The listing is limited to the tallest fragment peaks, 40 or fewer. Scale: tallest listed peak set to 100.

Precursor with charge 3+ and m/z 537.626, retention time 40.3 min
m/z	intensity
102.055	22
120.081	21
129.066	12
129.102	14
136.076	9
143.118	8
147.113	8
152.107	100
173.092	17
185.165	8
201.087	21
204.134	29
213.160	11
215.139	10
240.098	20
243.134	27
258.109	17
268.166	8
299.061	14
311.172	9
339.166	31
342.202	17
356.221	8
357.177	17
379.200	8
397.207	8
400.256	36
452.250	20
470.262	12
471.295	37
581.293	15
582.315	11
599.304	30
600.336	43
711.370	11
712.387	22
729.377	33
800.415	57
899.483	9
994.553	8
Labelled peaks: [(147.113, "y1"), (204.134, "y2"), (400.256, "y3"), (471.295, "y4"), (600.336, "y5"), (729.377, "y6"), (800.415, "y7"), (899.483, "y8"), (258.109, "b2"), (357.177, "b3"), (470.262, "b4"), (599.304, "b5"), (712.387, "b6"), (129.102, "y1-H2O"), (711.370, "y6-H2O"), (994.553, "y9-H2O"), (240.098, "b2-H2O"), (339.166, "b3-H2O"), (452.250, "b4-H2O"), (581.293, "b5-H2O"), (102.055, "a1"), (173.092, "int AE-CO"), (185.165, "int VL-CO"), (201.087, "int AE"), (213.160, "int VL"), (215.139, "int LE-CO"), (243.134, "int LE"), (268.166, "int AK(cr)"), (342.202, "int VLE"), (356.221, "int LEI"), (379.200, "int EAK(cr)-H2O"), (397.207, "int EAK(cr)")]
Top hit: EQVLEIVAEEAK(cr)GK (0.99)
Modified residues: crotonylation on K12
Formula: C71H119N17O25
Intensity explained: 78%
From protein: N-acetylneuraminate lyase (nanA, P0A6L5)
Observed mass: 1609.856 Da
Residues whose order the peaks leave open: E1-Q2

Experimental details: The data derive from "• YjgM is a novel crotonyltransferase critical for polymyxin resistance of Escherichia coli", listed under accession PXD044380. This one is from Escherichia coli. Experimental condition: material: whole-cell protein; genotype: wild type; extract: crotonyl-lysine peptide enrichment. Enzyme used for proteolysis: trypsin. The peptide ions were fragmented by HCD; the mass spectrometer was Q Exactive.